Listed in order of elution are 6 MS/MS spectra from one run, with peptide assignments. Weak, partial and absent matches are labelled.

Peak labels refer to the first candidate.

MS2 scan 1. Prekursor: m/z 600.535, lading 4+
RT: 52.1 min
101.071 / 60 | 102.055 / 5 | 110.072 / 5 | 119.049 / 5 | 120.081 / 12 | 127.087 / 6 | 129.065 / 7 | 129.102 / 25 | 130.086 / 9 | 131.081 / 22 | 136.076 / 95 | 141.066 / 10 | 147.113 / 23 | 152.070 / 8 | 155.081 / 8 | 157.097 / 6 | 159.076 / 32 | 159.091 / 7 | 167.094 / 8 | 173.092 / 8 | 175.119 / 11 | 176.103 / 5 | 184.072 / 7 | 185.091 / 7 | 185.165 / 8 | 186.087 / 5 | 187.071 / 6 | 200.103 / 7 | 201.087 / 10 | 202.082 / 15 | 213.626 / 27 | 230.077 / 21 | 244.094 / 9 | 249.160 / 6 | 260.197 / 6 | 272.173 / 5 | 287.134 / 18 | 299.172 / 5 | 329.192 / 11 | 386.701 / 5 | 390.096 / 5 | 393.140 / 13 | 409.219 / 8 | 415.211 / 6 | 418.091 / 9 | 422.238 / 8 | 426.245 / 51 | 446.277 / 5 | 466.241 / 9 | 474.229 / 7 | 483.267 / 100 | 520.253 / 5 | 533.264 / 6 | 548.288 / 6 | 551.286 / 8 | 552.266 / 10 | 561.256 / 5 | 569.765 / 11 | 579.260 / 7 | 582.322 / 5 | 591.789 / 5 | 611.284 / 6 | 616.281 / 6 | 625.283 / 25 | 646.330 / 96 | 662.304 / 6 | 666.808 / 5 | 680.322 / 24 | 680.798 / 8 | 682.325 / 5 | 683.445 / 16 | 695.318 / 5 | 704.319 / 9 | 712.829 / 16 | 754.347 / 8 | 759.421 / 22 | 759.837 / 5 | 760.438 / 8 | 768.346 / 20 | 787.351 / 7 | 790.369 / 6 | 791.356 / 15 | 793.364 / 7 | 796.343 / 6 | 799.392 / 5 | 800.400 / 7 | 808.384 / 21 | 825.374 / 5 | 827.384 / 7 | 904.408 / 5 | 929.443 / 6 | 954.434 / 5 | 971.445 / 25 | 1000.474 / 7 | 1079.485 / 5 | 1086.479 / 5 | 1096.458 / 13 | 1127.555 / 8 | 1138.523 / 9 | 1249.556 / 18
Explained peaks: none made
Peptide: no peptide assigned

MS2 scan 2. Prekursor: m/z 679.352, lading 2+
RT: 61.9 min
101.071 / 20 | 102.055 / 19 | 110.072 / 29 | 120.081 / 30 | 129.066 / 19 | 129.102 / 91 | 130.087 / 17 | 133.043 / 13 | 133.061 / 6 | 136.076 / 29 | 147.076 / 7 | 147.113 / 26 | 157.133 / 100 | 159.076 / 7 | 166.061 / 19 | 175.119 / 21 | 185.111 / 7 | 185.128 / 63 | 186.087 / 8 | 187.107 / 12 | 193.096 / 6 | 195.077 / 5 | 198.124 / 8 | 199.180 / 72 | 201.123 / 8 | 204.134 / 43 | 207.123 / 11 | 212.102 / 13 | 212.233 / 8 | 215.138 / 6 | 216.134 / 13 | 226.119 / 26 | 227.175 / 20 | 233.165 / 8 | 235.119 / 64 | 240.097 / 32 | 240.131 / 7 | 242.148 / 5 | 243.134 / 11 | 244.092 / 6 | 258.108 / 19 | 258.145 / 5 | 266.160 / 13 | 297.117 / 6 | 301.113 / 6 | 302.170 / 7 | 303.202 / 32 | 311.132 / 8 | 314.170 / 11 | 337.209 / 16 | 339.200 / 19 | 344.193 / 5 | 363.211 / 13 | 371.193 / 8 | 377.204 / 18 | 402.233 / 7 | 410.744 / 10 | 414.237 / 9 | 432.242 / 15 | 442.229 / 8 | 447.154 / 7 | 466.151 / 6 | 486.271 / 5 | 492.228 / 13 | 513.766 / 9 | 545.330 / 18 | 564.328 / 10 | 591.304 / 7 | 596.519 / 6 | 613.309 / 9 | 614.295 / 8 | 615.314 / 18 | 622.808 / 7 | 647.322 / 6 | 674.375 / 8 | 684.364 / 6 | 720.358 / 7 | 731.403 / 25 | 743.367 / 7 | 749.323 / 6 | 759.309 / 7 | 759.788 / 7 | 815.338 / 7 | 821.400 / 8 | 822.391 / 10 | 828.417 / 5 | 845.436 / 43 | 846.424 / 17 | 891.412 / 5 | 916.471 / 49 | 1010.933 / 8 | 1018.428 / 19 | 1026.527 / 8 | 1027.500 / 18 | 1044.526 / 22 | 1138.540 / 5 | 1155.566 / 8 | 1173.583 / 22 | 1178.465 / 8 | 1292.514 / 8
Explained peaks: 204.134 -> y1, 303.202 -> y2, 432.242 -> y3, 545.330 -> y4, 674.375 -> y5, 845.436 -> y7, 916.471 -> y8, 1044.526 -> y9, 1173.583 -> y10, 185.128 -> b2, 314.170 -> b3, 442.229 -> b4, 187.107 -> y1-17, 414.237 -> y3-18, 828.417 -> y7-17, 1026.527 -> y9-18, 1027.500 -> y9-17, 513.766 -> y9-18(2+), 1155.566 -> y10-18, 157.133 -> a2, 301.113 -> int NGE, 371.193 -> int LEQ, 101.071 -> imm Q, 102.055 -> imm E
Peptide: ALEQANGELEVK[+57.0215]
ID confidence: 0.25
Alternative assignments: ALEQANGELE[+57.0215]VK (prob. 0.25)
Too few site-determining ions to place the modification firmly.

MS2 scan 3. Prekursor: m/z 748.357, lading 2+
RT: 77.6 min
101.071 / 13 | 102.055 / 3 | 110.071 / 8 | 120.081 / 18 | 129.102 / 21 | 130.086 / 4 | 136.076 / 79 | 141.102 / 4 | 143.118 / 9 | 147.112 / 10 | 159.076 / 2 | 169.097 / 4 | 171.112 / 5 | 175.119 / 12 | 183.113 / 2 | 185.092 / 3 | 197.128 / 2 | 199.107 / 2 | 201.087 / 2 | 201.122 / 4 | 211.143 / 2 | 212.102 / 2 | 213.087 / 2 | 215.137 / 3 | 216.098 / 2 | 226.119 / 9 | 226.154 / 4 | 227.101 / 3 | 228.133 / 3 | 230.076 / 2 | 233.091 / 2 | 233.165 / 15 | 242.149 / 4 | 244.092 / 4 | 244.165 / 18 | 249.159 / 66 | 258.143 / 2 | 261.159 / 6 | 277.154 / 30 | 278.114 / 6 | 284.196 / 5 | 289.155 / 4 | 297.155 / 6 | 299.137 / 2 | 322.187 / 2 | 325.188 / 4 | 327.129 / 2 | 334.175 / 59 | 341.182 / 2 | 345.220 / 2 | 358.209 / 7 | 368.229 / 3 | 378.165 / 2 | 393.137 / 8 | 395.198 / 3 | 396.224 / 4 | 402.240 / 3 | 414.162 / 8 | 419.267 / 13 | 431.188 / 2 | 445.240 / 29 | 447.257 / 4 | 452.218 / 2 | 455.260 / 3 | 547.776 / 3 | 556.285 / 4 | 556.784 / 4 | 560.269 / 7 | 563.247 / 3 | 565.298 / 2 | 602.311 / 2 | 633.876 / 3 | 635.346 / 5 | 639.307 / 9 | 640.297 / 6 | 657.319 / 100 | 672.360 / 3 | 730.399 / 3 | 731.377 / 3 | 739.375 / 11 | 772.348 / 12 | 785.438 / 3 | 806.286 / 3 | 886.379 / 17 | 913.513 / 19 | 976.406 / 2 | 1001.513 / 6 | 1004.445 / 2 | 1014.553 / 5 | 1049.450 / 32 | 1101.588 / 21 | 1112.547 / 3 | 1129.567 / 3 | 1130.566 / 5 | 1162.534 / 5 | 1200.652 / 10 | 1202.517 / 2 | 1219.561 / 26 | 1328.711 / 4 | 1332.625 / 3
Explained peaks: 147.112 -> y1, 244.165 -> y2, 358.209 -> y3, 445.240 -> y4, 560.269 -> y5, 657.319 -> y6, 772.348 -> y7, 886.379 -> y8, 1049.450 -> y9, 1162.534 -> y10, 1219.561 -> y11, 1332.625 -> y12, 277.154 -> b2, 334.175 -> b3, 447.257 -> b4, 129.102 -> y1-18, 130.086 -> y1-17, 226.154 -> y2-18, 341.182 -> y3-17, 639.307 -> y6-18, 640.297 -> y6-17, 378.165 -> y7-17(2+), 1202.517 -> y11-17, 249.159 -> a2, 419.267 -> a4, 143.118 -> int LG-28, 171.112 -> int LG, 185.092 -> int DP-28, 212.102 -> int NP, 213.087 -> int DP, 230.076 -> int ND, 278.114 -> int YN, 284.196 -> int LGL, 299.137 -> int SNP, 327.129 -> int NDP, 393.137 -> int YND, 414.162 -> int PN[+0.9840]SN, 136.076 -> imm Y
Peptide: YLGLYNDPN[+0.9840]SNPK
ID confidence: 0.99

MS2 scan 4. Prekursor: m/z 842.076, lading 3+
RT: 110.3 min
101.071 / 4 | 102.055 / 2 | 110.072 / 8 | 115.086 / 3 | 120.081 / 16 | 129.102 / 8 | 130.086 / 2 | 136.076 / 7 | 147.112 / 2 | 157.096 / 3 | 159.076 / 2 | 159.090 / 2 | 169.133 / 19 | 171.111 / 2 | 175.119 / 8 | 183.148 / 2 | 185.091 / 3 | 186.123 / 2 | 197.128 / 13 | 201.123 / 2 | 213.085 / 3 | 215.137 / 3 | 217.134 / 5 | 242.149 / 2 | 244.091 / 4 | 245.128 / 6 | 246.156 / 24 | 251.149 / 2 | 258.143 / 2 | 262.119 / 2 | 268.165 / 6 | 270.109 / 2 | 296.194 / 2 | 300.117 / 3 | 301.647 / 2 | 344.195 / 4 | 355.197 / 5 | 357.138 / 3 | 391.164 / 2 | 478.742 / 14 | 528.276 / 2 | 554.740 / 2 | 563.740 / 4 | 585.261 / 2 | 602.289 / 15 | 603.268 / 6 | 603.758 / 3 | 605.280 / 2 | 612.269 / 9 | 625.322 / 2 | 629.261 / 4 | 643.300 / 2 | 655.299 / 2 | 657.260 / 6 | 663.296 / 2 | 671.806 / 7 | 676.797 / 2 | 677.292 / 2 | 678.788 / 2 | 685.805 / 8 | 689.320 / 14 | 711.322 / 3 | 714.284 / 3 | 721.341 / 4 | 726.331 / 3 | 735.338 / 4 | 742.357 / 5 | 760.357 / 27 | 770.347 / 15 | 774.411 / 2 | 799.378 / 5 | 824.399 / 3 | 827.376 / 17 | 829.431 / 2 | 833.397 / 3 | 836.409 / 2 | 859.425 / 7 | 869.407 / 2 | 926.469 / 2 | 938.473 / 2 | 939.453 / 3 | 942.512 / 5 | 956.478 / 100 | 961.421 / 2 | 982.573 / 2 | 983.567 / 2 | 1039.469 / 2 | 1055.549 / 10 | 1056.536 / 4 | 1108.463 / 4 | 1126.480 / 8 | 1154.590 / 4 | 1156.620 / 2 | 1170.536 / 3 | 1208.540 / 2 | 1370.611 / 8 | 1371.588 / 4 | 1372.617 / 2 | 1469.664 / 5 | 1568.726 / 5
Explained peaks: 175.119 -> y1, 246.156 -> y2, 602.289 -> y6, 301.647 -> y6(2+), 689.320 -> y7, 760.357 -> y8, 859.425 -> y9, 956.478 -> y10, 478.742 -> y10(2+), 1055.549 -> y11, 528.276 -> y11(2+), 262.119 -> b2, 391.164 -> b3, 657.260 -> b5, 770.347 -> b6, 1126.480 -> b9, 563.740 -> b9(2+), 612.269 -> b10(2+), 1370.611 -> b11, 685.805 -> b11(2+), 1469.664 -> b12, 735.338 -> b12(2+), 1568.726 -> b13, 833.397 -> b14(2+), 585.261 -> y6-17, 938.473 -> y10-18, 939.453 -> y10-17, 1108.463 -> b9-18, 554.740 -> b9-18(2+), 603.268 -> b10-18(2+), 603.758 -> b10-17(2+), 676.797 -> b11-18(2+), 677.292 -> b11-17(2+), 726.331 -> b12-18(2+), 824.399 -> b14-18(2+), 157.096 -> int SP-28, 159.076 -> int AS, 169.133 -> int VP-28, 171.111 -> int VA, 185.091 -> int SP, 197.128 -> int VP, 217.134 -> int PF-28, 244.091 -> int NE, 245.128 -> int PF, 251.149 -> int HI, 258.143 -> int VAS, 268.165 -> int PVA, 270.109 -> int PD[+57.0215], 296.194 -> int VVP, 344.195 -> int PFV, 355.197 -> int PVAS, 357.138 -> int PD[+57.0215]S, 102.055 -> imm E, 110.072 -> imm H, 120.081 -> imm F
Peptide: FNEEHIPD[+57.0215]SPFVVPVASPSGDAR
ID confidence: 0.45
Alternative assignments: FNEEH[+57.0215]IPDSPFVVPVASPSGDAR (prob. 0.20); FNEE[+57.0215]HIPDSPFVVPVASPSGDAR (prob. 0.05)
Too few site-determining ions to place the modification firmly.

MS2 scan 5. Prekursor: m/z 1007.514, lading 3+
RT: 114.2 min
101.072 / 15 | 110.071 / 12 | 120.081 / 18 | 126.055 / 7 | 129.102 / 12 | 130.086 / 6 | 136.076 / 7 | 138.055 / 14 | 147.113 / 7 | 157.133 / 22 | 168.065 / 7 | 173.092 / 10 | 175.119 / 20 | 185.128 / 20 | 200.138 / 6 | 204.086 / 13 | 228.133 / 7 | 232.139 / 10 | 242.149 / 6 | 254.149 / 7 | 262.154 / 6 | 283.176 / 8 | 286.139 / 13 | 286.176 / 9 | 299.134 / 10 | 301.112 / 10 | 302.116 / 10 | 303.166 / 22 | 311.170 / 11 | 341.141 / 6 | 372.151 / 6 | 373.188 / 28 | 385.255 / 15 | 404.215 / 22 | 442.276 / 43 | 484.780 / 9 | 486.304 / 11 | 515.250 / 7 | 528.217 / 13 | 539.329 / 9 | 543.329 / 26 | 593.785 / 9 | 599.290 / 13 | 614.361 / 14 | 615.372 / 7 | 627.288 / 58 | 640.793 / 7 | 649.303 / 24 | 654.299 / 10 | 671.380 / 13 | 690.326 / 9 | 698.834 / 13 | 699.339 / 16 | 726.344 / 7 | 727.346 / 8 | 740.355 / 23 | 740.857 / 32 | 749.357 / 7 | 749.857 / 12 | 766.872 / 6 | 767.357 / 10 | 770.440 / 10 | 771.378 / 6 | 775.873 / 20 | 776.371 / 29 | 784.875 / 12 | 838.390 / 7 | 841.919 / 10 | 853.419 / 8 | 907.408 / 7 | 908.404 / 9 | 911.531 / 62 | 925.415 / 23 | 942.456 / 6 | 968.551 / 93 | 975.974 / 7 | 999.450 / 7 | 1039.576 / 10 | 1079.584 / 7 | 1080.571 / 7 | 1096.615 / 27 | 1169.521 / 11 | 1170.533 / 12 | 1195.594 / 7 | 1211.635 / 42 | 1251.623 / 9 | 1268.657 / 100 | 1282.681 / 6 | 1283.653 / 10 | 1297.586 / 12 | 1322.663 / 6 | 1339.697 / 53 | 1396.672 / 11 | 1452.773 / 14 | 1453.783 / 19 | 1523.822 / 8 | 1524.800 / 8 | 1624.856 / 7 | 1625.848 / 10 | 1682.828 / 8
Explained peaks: none made
Peptide: unassigned

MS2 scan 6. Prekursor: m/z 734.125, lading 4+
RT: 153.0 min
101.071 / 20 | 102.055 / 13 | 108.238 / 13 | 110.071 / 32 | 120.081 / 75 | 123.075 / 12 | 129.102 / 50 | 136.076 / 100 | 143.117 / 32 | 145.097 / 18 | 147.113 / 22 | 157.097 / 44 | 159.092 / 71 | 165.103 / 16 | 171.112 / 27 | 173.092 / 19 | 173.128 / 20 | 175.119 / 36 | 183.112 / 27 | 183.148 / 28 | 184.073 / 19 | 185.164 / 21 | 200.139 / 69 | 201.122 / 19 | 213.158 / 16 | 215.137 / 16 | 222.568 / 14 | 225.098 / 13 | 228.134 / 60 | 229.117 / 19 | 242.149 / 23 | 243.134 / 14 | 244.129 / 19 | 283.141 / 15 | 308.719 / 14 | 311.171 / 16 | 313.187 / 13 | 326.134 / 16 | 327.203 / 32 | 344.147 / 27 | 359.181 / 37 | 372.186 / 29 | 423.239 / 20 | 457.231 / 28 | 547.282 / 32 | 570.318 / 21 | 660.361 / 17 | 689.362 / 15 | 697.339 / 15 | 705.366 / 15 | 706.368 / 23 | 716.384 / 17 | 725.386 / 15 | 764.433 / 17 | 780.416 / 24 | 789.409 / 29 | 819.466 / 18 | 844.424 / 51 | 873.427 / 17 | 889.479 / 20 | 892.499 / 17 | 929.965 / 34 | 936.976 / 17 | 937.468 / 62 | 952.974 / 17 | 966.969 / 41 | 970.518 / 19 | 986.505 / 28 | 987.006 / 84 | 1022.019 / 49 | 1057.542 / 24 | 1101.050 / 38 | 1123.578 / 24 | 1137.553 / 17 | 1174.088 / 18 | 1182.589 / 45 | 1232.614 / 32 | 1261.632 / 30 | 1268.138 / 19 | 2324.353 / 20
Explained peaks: 147.113 -> y1, 547.282 -> y6, 660.361 -> y7, 789.409 -> y8, 873.427 -> y16(2+), 929.965 -> y17(2+), 986.505 -> y18(2+), 1022.019 -> y19(2+), 1057.542 -> y20(2+), 1101.050 -> y21(2+), 1182.589 -> y22(2+), 157.097 -> b2, 228.134 -> b3, 570.318 -> b7, 1174.088 -> y22-17(2+), 311.171 -> b4-18, 129.102 -> a2, 200.139 -> a3, 242.149 -> int AAV, 244.129 -> int ATA, 102.055 -> imm E, 136.076 -> imm Y
Peptide: VGATAAVYSAAILEYLTAEVLELAGNASK, carrying a calcium ion in place of two protons (+37.947 Da) at an undetermined site
ID confidence: 0.40

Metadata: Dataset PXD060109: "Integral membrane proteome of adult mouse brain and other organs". Species: Mus musculus. Experimental condition: genotype: wild type; material: bladder; extract: integral membrane fraction (carbonate-extracted); time: adult. Protein digestion was performed with trypsin.